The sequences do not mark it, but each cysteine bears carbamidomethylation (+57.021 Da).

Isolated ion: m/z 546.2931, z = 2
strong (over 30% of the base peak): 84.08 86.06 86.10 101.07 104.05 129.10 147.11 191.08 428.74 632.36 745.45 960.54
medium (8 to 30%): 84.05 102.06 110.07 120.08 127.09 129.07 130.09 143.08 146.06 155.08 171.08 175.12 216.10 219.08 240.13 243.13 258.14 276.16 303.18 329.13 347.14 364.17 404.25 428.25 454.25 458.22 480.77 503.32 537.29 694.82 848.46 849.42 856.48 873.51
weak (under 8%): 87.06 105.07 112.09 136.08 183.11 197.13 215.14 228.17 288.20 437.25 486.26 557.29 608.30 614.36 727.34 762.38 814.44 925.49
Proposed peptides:
#1 MSQLEVKEK	near certain, 99%
Modifications: none
Theoretical neutral mass: 1090.5692 Da
Intensity explained: 75%
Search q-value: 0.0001
From protein: Desmoplakin (DSP, P15924)
Species: Homo sapiens
Stretches of unproven order: none
Matched peaks:
  147.11 y1
  276.16 y2
  404.25 y3
  503.32 y4
  632.36 y5
  745.45 y6
  873.51 y7
  437.25 y7^2
  960.54 y8
  480.77 y8^2
  219.08 b2
  347.14 b3
  129.10 y1-H2O
  130.09 y1-NH3
  258.14 y2-H2O
  856.48 y7-NH3
  428.25 y7-H2O^2
  428.74 y7-NH3^2
  329.13 b3-H2O
  191.08 a2
  537.29 precursor-H2O^2
  215.14 LE-CO internal
  216.10 SQ internal
  228.17 VK internal
  243.13 LE internal
  458.22 SQLE internal
  486.26 EVKE internal
  84.05 imm(E-H2O)
  84.08 imm(K-NH3)
  86.10 imm(L/I)
  101.07 imm(Q)
  102.06 imm(E)
  104.05 imm(M)

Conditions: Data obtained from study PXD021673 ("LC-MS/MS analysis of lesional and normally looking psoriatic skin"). The sample is from Homo sapiens. Punch biopsies homogenised in liquid nitrogen, SDC lysis with TCEP/chloroacetamide, trypsin digestion, SDB-RPS StageTip cleanup; nano-LC on C18 column (55 min gradient), Q Exactive Plus DDA with HCD, label-free MaxQuant quantification. Recorded for this sample: material: healthy skin; clinical group: healthy volunteer. Proteins were cut into peptides with trypsin. Dissociation method: HCD.